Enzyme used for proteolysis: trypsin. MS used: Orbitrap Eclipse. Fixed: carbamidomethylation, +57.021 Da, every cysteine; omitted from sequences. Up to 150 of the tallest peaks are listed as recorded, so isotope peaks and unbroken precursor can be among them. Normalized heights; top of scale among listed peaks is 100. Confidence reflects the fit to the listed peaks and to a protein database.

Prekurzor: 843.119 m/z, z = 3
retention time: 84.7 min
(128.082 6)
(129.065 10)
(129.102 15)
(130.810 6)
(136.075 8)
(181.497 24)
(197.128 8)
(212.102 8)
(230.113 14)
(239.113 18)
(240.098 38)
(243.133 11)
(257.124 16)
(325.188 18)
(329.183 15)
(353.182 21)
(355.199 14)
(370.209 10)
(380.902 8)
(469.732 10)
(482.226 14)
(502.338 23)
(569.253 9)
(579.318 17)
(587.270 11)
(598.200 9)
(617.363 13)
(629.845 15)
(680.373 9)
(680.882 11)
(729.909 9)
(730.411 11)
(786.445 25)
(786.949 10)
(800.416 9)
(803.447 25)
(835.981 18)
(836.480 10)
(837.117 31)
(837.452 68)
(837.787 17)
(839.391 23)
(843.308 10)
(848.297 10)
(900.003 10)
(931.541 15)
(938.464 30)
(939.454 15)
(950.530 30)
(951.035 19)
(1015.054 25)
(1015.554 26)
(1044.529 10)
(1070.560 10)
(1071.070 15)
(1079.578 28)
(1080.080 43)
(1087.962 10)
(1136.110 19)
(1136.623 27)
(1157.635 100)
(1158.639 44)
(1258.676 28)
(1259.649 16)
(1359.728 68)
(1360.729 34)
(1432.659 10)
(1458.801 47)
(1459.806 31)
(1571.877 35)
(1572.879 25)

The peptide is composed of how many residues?
Number of residues: 21.

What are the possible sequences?
QQIEETQVIVTTPEKWDIITR
Conf.: secure

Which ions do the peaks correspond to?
[(212.102, "int(TQ-18)"), (230.113, "int(TQ)"), (239.113, "b2-18"), (240.098, "b2-17"), (243.133, "int(IE)"), (257.124, "b2"), (329.183, "int(TQV)"), (353.182, "b3-17"), (355.199, "int(PEK)"), (370.209, "b3"), (482.226, "b4-17"), (502.338, "y4"), (579.318, "y9^2"), (617.363, "y5"), (629.845, "y10^2"), (680.373, "y11^2"), (729.909, "y12^2"), (730.411, "y12^2 iso1"), (786.445, "y13^2"), (786.949, "y13^2 iso1"), (803.447, "y6"), (835.981, "y14^2"), (836.480, "y14^2 iso1"), (837.117, "prec-18^3"), (837.452, "prec-17^3"), (837.787, "prec-17^3 iso1"), (839.391, "b7-18"), (900.003, "y15^2"), (931.541, "y7"), (938.464, "b8-18"), (939.454, "b8-17"), (950.530, "y16^2"), (951.035, "y16^2 iso1"), (1015.054, "y17^2"), (1015.554, "y17^2 iso1"), (1070.560, "y18-18^2"), (1071.070, "y18-17^2"), (1079.578, "y18^2"), (1080.080, "y18^2 iso1"), (1136.110, "y19^2"), (1157.635, "y9"), (1158.639, "y9 iso1"), (1258.676, "y10"), (1359.728, "y11"), (1360.729, "y11 iso1"), (1458.801, "y12"), (1459.806, "y12 iso1"), (1571.877, "y13"), (1572.879, "y13 iso1")]

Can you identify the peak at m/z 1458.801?
Ion y12 is the peak at m/z 1458.801: the last 12 residues (VTTPEKWDIITR), charge 1+.

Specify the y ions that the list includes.
y4, y5, y6, y7, y9, y10, y11, y12, y13, y14, y15, y16, y17, y18 and y19.